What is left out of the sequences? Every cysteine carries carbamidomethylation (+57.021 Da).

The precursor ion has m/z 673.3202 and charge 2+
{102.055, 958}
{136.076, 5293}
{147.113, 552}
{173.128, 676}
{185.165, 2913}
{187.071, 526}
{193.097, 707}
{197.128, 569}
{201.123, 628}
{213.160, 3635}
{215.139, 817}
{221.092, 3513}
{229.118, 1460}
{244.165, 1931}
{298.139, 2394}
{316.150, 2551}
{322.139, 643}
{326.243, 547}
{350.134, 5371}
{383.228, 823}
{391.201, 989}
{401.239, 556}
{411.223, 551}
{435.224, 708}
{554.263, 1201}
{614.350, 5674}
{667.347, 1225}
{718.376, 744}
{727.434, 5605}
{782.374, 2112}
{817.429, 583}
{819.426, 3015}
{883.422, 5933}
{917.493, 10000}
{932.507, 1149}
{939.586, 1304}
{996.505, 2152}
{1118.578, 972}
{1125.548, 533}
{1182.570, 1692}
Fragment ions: 147.113 (y1) | 244.165 (y2) | 391.201 (y3) | 554.263 (y4) | 667.347 (y5) | 782.374 (y6) | 883.422 (y7) | 996.505 (y8) | 1125.548 (y9) | 1182.570 (y10) | 221.092 (b2) | 350.134 (b3) | 718.376 (y6-64) | 819.426 (y7-64) | 932.507 (y8-64) | 1118.578 (y10-64) | 193.097 (a2) | 322.139 (a3) | 187.071 (internal-GE) | 197.128 (internal-IT-18) | 201.123 (internal-DL-28) | 215.139 (internal-IT) | 229.118 (internal-DL) | 102.055 (immonium E) | 136.076 (immonium Y)
Possible identities:
1. YGEITDLYM[Oxidation]PK, 99%
Formula: C61H92N12O20S; Calculated mass: 1344.6272 Da; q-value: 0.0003; Observed mass: 1344.626 Da

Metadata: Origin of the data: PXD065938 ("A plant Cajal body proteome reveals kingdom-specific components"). Sample species: Nicotiana benthamiana. Conditions of this sample: material: leaf nuclear fractions and isolated Cajal bodies; extract: fluorescence-activated sorted nuclei and particles, crosslink reversed; method: label-free, Orbitrap Exploris 480, top20 HCD; pooled peak list. Digestion protease: trypsin. Where isotope peaks gave a fragment's charge, it was converted to its singly charged m/z.